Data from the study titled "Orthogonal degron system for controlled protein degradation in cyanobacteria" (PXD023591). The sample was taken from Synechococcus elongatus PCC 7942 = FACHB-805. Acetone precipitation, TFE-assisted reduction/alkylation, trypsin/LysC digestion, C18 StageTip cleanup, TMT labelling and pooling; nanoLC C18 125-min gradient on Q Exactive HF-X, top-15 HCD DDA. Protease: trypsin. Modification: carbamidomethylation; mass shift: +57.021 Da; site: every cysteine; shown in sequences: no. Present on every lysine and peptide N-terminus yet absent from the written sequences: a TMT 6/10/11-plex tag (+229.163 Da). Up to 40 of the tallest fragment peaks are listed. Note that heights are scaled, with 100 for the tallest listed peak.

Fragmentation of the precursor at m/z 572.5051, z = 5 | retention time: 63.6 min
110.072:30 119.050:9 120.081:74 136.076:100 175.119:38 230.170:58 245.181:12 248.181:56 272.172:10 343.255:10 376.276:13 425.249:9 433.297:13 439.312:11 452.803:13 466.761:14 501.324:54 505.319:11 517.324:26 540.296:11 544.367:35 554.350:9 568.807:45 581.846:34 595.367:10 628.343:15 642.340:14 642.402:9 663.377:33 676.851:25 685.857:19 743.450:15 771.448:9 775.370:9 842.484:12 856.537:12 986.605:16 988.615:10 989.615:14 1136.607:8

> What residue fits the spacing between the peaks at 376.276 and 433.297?
Gap of 57.021 observed, consistent with residue mass 57.021 for glycine (G).

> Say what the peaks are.
376.28 -> y1 | 433.30 -> y2 | 452.80 -> y4++ | 517.32 -> y5++ | 581.85 -> y6++ | 663.38 -> y7++ | 466.76 -> b7++ | 540.30 -> b8++ | 1136.61 -> b9 | 568.81 -> b9++ | 642.34 -> b10++ | 685.86 -> b11++ | 676.85 -> b11-H2O++ | 120.08 -> Imm-F | 136.08 -> Imm-Y | 230.17 -> tag ion

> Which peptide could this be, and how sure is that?
DRGGIGFFGFSYYEENKGK
Match confidence: 99%

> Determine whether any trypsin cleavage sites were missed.
Yes: after R2 and K17 (2 in all).

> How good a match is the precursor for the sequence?
The error is -4.1 ppm, given a calculated m/z of 572.5074.

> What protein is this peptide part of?
Protein SphX (sphX, P39665), residues 208 to 226.

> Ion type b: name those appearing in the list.
b7, b8, b9, b10 and b11.